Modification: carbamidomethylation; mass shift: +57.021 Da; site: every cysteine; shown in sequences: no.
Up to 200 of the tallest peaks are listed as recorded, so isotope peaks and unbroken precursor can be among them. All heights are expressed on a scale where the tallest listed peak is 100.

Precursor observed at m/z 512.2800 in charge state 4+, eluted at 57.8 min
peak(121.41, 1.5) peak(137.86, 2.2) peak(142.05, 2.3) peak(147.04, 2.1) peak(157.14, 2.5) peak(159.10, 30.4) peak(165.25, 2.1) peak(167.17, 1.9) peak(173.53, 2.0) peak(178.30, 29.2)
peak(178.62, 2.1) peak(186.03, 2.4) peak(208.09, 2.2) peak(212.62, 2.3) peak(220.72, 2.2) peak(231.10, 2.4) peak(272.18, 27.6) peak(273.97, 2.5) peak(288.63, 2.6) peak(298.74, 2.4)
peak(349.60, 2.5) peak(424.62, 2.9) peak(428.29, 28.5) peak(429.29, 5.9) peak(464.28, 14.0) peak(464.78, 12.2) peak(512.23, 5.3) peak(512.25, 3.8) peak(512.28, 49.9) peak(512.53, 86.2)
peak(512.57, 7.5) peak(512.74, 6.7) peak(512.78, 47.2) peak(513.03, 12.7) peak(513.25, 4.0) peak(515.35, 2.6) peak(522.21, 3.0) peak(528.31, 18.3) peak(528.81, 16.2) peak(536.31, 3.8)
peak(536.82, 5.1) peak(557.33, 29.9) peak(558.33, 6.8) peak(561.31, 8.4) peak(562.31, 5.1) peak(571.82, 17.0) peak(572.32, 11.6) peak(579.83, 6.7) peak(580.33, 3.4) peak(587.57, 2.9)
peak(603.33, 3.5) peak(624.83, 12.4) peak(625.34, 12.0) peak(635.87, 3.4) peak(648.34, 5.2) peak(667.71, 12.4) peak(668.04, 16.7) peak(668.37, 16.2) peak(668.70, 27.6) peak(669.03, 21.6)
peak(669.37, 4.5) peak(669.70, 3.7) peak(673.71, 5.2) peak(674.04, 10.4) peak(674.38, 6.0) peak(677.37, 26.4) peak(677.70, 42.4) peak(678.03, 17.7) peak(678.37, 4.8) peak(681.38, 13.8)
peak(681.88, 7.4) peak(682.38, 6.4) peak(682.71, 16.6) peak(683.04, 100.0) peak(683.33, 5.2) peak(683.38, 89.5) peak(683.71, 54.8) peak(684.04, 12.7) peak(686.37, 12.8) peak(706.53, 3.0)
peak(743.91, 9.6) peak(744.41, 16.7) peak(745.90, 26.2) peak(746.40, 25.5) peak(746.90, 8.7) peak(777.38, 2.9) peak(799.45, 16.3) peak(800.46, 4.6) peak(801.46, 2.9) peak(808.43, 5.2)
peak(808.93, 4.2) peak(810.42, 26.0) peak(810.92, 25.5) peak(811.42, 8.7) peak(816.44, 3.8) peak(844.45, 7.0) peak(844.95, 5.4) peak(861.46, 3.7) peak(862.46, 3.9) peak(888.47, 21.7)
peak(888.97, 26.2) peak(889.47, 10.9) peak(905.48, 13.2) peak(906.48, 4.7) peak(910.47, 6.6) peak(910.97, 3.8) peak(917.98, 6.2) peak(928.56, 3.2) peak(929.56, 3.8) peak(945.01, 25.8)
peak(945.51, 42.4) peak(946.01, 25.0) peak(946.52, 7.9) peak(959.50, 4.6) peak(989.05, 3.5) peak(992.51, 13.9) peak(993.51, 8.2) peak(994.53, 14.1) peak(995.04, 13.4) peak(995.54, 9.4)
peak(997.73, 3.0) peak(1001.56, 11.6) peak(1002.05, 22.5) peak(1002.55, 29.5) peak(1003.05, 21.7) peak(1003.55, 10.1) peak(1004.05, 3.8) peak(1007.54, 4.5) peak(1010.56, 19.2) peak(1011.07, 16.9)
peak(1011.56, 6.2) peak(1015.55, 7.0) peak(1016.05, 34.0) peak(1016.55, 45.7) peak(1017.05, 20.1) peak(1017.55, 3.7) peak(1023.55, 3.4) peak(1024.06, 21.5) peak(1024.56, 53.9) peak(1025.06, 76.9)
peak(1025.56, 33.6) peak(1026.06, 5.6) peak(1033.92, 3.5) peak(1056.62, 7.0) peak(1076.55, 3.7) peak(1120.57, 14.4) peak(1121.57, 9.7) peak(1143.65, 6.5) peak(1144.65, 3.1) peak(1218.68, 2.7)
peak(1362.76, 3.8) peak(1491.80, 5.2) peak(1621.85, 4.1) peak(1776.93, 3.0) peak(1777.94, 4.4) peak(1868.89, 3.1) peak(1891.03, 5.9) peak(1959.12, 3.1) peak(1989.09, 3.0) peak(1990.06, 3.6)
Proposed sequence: LVMAESEKSQKLEERLR (prob. 99%)
PTMs: none | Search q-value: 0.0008 | Organism: Homo sapiens | Neutral mass: 2045.091 Da
Explained peaks:
mz,ion
159.10,z1
272.18,z2
428.29,z3
557.33,z4
686.37,z5
799.45,z6
464.28,z7 2+
528.31,z8 2+
571.82,z9 2+
635.87,z10 2+
743.91,z12 2+
808.43,z13 2+
561.31,c5
648.34,c6
777.38,c7
905.48,c8
992.51,c9
1120.57,c10
624.83,c11 2+
745.90,c13 2+
810.42,c14 2+
888.47,c15 2+
945.01,c16 2+
928.56,z7+H
1056.62,z8+H
1143.65,z9+H
512.28,prec 4+
682.71,prec 3+
1023.55,prec 2+
429.29,z3 iso1
464.78,z7 2+ iso1
512.53,prec 4+ iso1
512.78,prec 4+ iso2
513.03,prec 4+ iso3
528.81,z8 2+ iso1
558.33,z4 iso1
562.31,c5 iso1
572.32,z9 2+ iso1
625.34,c11 2+ iso1
744.41,z12 2+ iso1
746.40,c13 2+ iso1
746.90,c13 2+ iso2
800.46,z6 iso1
801.46,z6 iso2
808.93,z13 2+ iso1
810.92,c14 2+ iso1
811.42,c14 2+ iso2
888.97,c15 2+ iso1
889.47,c15 2+ iso2
906.48,c8 iso1
929.56,z7+H iso1
945.51,c16 2+ iso1
946.01,c16 2+ iso2
946.52,c16 2+ iso3
993.51,c9 iso1
1121.57,c10 iso1
1144.65,z9+H iso1

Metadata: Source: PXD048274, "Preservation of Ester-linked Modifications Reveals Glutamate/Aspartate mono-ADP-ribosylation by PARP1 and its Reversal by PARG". Sample source (organism): Homo sapiens. Conditions of this sample: strain: U2OS; material: cells; genotype: HPF1 knockout; treatment: hydrogen peroxide; dose: 2 mM; time: 10 min; extract: nuclear soluble fraction, mono-ADP-ribose peptide enrichment. Enzymatic digestion was performed using trypsin. Instrument used: Orbitrap Fusion Lumos. Fragmentation used: ETD.